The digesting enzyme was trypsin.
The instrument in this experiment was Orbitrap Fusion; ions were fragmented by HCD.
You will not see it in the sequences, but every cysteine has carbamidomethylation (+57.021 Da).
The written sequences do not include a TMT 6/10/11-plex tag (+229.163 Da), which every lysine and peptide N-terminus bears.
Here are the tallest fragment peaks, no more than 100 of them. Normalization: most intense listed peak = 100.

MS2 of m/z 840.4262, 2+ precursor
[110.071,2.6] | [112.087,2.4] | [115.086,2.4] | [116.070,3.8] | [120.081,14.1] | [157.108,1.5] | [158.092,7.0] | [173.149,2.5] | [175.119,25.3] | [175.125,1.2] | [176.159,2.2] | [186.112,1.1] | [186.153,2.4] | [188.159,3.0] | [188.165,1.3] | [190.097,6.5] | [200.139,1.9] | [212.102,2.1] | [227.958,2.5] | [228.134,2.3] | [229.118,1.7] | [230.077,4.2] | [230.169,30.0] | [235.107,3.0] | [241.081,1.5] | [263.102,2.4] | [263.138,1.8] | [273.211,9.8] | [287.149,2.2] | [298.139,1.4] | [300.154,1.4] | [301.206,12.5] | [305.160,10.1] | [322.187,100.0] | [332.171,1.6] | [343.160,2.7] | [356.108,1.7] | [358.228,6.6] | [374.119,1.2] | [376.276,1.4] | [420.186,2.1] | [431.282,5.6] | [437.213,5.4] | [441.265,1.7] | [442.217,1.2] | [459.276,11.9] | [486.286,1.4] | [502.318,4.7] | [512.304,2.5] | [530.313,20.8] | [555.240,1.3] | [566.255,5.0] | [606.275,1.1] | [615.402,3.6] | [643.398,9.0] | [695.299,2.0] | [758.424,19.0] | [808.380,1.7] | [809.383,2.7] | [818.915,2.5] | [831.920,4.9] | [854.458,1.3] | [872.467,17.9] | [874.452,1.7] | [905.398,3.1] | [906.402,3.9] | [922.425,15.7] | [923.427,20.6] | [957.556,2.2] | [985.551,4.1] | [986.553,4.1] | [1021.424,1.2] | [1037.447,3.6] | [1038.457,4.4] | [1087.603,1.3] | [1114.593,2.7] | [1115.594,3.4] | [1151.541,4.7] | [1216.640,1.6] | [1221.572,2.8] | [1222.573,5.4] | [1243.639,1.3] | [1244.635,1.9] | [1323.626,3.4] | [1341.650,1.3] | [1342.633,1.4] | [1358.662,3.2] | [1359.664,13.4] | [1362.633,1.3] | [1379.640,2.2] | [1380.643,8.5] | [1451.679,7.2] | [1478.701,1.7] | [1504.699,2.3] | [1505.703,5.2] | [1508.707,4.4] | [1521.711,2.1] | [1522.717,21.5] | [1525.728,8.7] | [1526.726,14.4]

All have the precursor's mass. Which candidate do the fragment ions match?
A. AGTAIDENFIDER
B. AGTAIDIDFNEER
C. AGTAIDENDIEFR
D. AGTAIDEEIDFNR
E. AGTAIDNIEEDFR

E, AGTAIDNIEEDFR.

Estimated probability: 0.99
Annotated peaks: 175.119 = y1 +R | 322.187 = y2 +F | 437.213 = y3 +D | 566.255 = y4 +E | 695.299 = y5 +E | 808.380 = y6 +I | 922.425 = y7 +N | 1037.447 = y8 +D | 1221.572 = y10 +AI | 1379.640 = y12 +GT | 301.206 = b1 +A | 358.228 = b2 +G | 459.276 = b3 +T | 530.313 = b4 +A | 643.398 = b5 +I | 758.424 = b6 +D | 872.467 = b7 +N | 985.551 = b8 +I | 1114.593 = b9 +E | 1243.639 = b10 +E | 1358.662 = b11 +D | 157.108 = y1-H2O | 158.092 = y1-NH3 | 305.160 = y2-NH3 | 420.186 = y3-NH3 | 905.398 = y7-NH3 | 441.265 = b3-H2O | 512.304 = b4-H2O | 854.458 = b7-H2O | 273.211 = a1 | 431.282 = a3 | 502.318 = a4 | 615.402 = a5 | 957.556 = a8 | 200.139 = int. NI-CO | 228.134 = int. NI | 229.118 = int. ID | 230.077 = int. DN | 235.107 = int. DF-CO | 263.102 = int. DF | 300.154 = int. AID | 343.160 = int. IDN | 356.108 = int. EED-H2O | 374.119 = int. EED | 112.087 = immonium R-NH3 | 120.081 = immonium F | 230.169 = tag ion | 986.553 = b8 isotope | 1038.457 = y8 isotope | 1115.594 = b9 isotope